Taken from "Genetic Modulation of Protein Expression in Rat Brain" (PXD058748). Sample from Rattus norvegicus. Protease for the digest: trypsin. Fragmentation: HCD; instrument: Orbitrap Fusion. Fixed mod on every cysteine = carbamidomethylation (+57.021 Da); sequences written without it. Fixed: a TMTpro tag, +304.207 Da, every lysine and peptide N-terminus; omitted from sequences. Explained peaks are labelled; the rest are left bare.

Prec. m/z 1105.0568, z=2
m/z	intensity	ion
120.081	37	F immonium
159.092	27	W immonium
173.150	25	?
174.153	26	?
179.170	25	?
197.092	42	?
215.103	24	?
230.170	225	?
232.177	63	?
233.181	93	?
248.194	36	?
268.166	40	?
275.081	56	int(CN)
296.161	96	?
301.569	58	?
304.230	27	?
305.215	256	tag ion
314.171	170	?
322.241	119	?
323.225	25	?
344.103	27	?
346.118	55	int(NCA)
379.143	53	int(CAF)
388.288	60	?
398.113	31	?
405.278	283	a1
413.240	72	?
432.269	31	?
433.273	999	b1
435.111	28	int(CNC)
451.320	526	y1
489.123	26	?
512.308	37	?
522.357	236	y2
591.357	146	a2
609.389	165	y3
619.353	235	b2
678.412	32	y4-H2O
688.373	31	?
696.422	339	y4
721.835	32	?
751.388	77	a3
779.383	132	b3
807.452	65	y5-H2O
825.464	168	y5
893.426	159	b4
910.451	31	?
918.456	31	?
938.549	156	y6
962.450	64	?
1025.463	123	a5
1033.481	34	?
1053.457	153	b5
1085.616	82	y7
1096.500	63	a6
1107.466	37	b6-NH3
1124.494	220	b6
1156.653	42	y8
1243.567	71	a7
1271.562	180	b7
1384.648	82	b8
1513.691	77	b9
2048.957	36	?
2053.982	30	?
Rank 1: QWCNCAFLESSAK (confidence 0.99)
Mods: only the fixed ones; Formula: C84[13C]14H151N21[15N]4O28S2; Intensity explained: 76%; Bonds covered: 12 of 12; Measured neutral mass: 2208.099 Da; Order not fixed by the main ion series: none